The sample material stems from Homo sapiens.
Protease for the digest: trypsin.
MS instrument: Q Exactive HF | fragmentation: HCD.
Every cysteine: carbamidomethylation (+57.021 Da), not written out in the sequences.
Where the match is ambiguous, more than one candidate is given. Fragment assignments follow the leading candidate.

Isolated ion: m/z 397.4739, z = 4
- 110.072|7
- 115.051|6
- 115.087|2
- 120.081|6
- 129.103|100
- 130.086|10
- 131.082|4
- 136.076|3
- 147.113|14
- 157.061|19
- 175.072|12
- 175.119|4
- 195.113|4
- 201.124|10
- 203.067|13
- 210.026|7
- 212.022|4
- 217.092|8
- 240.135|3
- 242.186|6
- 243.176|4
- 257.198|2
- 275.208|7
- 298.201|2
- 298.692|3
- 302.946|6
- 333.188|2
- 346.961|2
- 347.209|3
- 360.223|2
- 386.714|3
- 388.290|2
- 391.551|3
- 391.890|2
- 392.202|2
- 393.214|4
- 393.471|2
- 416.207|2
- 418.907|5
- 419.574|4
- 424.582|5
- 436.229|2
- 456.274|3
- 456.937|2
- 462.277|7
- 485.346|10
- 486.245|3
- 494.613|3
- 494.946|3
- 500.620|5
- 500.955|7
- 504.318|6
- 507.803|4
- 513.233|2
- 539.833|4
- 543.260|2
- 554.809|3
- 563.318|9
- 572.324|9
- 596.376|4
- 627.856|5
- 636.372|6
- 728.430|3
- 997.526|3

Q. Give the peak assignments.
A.
- 129.103: y1-H2O
- 147.113: y1
- 203.067: b2
- 175.072: a2
- 130.086: y1-NH3
- 485.346: y4
- 572.324: y10²⁺
- 563.318: y10-H2O²⁺
- 462.277: y12³⁺
- 500.955: y13³⁺ iso1
- 275.208: y2
- 636.372: y11²⁺
- 424.582: y11³⁺
- 627.856: y11-NH3²⁺
- 500.620: y13³⁺
- 507.803: y9²⁺
- 393.214: p-NH3⁴⁺
- 243.176: y4²⁺
- 596.376: y5-NH3
- 728.430: y6
- 298.692: y5-NH3²⁺
- 347.209: y12⁴⁺ iso1
- 257.198: y2-H2O
- 346.961: y12⁴⁺
- 543.260: b10-NH3²⁺
- 388.290: y3

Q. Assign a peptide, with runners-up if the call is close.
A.
#1 SDLKESAKDQPLKK (confidence 99%)